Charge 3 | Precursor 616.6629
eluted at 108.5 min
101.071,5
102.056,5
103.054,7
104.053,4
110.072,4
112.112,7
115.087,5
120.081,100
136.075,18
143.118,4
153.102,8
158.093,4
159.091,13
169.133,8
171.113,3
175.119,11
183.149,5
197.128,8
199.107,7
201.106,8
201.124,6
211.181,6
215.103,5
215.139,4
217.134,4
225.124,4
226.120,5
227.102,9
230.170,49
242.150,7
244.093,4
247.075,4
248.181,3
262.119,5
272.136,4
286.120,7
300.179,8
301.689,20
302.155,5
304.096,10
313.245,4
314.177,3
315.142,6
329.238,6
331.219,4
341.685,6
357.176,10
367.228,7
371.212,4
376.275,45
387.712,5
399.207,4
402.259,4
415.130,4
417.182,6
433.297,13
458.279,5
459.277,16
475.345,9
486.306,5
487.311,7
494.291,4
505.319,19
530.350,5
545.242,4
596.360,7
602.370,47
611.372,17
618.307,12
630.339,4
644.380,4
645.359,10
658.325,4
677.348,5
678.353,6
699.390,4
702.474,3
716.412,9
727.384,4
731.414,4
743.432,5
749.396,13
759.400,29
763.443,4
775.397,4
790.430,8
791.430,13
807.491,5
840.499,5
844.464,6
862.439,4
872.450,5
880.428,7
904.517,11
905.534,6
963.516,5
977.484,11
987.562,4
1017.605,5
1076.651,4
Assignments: y1 +K[+229.1629] = 376.28 | y2 +E = 505.32 | y3 +P = 602.37 | y3^2 = 301.69 | y4 +N = 716.41 | b2 +LQ = 242.15 | b3 +D = 357.18 | b5 +MG = 545.24 | b6 +L = 658.33 | y2-H2O = 487.31 | y4-NH3 = 699.39 | b2-NH3 = 225.12 | int. MGL = 302.16 | int. DMG = 304.10 | int. DMGL = 417.18 | immonium Q = 101.07 | immonium E = 102.06 | immonium M = 104.05 | immonium F = 120.08 | tag ion = 230.17
Rank 1: LQDMGLVDLFNPEK[+229.1629], probability 99%
Elemental formula: C80[13C]4H135N18[15N]O25S
Calculated monoisotopic mass: 1846.9702 Da
Bond coverage: 8 of 13
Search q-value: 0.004

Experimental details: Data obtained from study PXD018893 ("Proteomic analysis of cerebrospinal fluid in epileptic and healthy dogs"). Organism of origin: Canis lupus familiaris. Recorded for this sample: material: cerebrospinal fluid. Enzyme used for proteolysis: trypsin. The peptides were measured on Q Exactive Plus.